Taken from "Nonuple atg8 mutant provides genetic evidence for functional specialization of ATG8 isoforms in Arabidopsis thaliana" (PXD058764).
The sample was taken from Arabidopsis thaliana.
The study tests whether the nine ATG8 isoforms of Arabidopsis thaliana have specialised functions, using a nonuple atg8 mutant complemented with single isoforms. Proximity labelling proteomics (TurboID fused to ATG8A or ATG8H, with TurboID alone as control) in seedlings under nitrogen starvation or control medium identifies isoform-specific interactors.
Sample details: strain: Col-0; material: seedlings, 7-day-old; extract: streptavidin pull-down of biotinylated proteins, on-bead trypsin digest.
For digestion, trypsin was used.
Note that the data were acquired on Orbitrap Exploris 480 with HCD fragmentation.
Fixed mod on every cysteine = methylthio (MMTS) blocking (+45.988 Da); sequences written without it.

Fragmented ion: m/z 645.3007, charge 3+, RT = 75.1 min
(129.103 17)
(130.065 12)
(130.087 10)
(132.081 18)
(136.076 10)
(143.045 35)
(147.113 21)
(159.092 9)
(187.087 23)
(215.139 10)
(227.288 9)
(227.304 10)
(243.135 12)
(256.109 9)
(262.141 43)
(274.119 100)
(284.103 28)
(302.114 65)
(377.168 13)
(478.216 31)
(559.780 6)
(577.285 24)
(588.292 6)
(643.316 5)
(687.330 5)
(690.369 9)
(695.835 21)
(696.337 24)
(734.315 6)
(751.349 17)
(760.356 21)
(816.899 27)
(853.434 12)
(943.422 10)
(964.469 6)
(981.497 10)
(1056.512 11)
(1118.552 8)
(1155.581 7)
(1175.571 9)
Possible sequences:
1) DWLESQGHQYIVTDDK	almost certain, 99%
Calculated monoisotopic mass: 1932.8854 Da
Matched intensity: 79%
Bond coverage: 13 of 15
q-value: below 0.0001
Residues the ladder does not order: D1-W2, S5-Q6
What each peak is: 147.113 (y1), 262.141 (y2), 377.168 (y3), 478.216 (y4), 577.285 (y5), 690.369 (y6), 853.434 (y7), 981.497 (y8), 1118.552 (y9), 559.780 (y9(2+)), 1175.571 (y10), 588.292 (y10(2+)), 695.835 (y12(2+)), 760.356 (y13(2+)), 816.899 (y14(2+)), 302.114 (b2), 129.103 (y1-H2O), 130.087 (y1-NH3), 964.469 (y8-NH3), 643.316 (y11-H2O(2+)), 751.349 (y13-H2O(2+)), 284.103 (b2-H2O), 274.119 (a2), 215.139 (int(LE-CO)), 243.135 (int(LE)), 136.076 (imm(Y)), 159.092 (imm(W)), 696.337 (y12(2+) isotope)